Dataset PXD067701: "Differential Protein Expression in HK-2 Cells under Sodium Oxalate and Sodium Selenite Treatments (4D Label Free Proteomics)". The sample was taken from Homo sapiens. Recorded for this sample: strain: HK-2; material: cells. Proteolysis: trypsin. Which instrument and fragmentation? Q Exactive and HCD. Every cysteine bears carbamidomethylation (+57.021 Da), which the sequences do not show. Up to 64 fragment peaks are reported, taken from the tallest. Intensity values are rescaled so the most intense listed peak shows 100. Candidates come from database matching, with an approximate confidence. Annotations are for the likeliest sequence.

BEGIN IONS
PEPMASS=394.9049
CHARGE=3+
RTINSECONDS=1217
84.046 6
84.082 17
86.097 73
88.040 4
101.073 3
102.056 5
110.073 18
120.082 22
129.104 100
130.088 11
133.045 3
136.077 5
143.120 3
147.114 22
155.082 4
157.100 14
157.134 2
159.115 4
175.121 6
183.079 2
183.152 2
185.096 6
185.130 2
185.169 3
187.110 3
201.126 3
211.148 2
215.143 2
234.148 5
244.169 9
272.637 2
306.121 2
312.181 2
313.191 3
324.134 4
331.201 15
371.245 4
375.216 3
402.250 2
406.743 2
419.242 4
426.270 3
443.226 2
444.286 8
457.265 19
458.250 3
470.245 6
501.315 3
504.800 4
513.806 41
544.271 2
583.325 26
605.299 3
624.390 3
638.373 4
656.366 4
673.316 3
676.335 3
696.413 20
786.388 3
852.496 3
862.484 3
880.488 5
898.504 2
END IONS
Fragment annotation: 84.08: imm(K-NH3), 86.10: imm(L/I), 88.04: imm(D), 129.10: a(2), 130.09: y(1)-NH3, 147.11: y(1), 157.10: b(2), 183.15: int(LP-CO), 185.10: int(PS), 211.15: int(LP), 215.14: int(IT), 234.15: y(2), 313.19: y(3)-H2O, 331.20: y(3), 371.25: int(ITR), 406.74: y(7) 2+, 426.27: y(4)-H2O, 444.29: y(4), 457.27: y(8) 2+, 504.80: y(9)-H2O 2+, 513.81: y(9) 2+, 624.39: b(6), 656.37: y(6), 852.50: b(8)
Top candidate: GVITRPDLPSK
Estimated confidence: almost certain, 99%
Calculated mass: 1181.6768 Da
Precursor mass error: +13.5 ppm
Intensity explained: 64%
Protein: Structural maintenance of chromosomes flexible hinge domain-containing protein 1 (SMCHD1, A6NHR9)
Location: 581-591
Order not fixed by the main ion series: G1-V2